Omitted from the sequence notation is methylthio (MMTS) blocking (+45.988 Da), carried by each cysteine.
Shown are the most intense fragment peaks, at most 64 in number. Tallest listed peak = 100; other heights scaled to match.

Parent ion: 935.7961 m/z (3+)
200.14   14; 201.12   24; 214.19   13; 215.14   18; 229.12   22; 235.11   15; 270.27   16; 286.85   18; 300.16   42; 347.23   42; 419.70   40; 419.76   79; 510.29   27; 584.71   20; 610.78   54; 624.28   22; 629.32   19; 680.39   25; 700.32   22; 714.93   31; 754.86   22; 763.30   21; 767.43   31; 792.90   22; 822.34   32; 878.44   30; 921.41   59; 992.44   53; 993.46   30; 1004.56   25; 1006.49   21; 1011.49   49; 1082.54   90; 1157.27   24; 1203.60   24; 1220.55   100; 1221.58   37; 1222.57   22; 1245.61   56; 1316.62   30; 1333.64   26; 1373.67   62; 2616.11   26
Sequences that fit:
#1 TTHDFGYVALDIVGAYAEDSGIYTVK (99%)
Modified residues: none | Theoretical neutral mass: 2804.3545 Da | Precursor error: +4.3 ppm | Bonds covered: 14 of 25 | Taxon: Diaphorina citri | Residues whose order the peaks leave open: T1-Y7, L10-D11, E18-D19, G21-I22, T24-K26
Peak annotations:
ion	m/z
b11	1220.55
y10	1082.54
y13	1373.67
b8	921.41
y11	1245.61
b11²⁺	610.78
b9	992.44
y9	1011.49
y3	347.23
int ALD	300.16
b7	822.34
y7	767.43
y12	1316.62
y4	510.29
b12	1333.64
y6	680.39
int TV	201.12
int LD	229.12
int AY	235.11

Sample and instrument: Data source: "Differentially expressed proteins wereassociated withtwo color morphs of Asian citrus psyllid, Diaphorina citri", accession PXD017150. Sample: Diaphorina citri. Cleavage enzyme: trypsin. What were the spectra measured on? Q Exactive.